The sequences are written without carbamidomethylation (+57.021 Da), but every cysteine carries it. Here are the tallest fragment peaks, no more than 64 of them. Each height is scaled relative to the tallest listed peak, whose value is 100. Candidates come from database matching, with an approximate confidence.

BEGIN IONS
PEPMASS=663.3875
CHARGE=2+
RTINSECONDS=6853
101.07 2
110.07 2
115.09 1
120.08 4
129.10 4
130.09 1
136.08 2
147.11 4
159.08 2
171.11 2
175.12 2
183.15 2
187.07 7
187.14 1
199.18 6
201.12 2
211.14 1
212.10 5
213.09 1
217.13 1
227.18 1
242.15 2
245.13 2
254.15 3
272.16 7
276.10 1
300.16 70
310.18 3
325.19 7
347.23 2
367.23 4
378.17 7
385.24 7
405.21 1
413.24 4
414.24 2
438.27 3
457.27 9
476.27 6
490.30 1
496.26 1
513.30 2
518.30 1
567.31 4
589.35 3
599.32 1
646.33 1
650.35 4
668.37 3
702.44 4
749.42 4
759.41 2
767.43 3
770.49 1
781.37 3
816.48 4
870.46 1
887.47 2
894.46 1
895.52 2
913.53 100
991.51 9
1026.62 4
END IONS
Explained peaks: 147.11 [y1 +K], 347.23 [y3 +TV], 476.27 [y4 +E], 589.35 [y5 +I], 702.44 [y6 +L], 816.48 [y7 +N], 913.53 [y8 +P], 457.27 [y8(2+)], 1026.62 [y9 +I], 187.07 [b2 +AD], 300.16 [b3 +L], 413.24 [b4 +I], 129.10 [y1-18], 130.09 [y1-17], 895.52 [y8-18], 159.08 [a2], 272.16 [a3], 385.24 [a4], 183.15 [internal IP-28], 199.18 [internal LI-28], 201.12 [internal TV], 211.14 [internal IP], 212.10 [internal PN], 227.18 [internal LI], 325.19 [internal IPN], 438.27 [internal LIPN], 567.31 [internal PNLIE], 668.37 [internal PNLIET]
Matches:
1. ADLIPNLIETVK [99%]
Formula: C60H104N14O19
Error: +0.2 ppm
Intensity explained: 77%
Bonds covered: 9 of 11
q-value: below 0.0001
Measured neutral mass: 1324.760 Da
Likely co-fragmented peptide: LGATAVVM[Oxidation]QLPIGAETEFK [z=3] - 171.11 [b2], 242.15 [b3], 414.24 [b5], 513.30 [b6], 781.37 [y7], 887.47 [b9], 991.51 [y9]

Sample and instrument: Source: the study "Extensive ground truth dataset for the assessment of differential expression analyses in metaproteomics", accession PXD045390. Proteolysis was carried out with trypsin. For these measurements the instrument was Orbitrap Exploris 480 and fragmentation was done by HCD.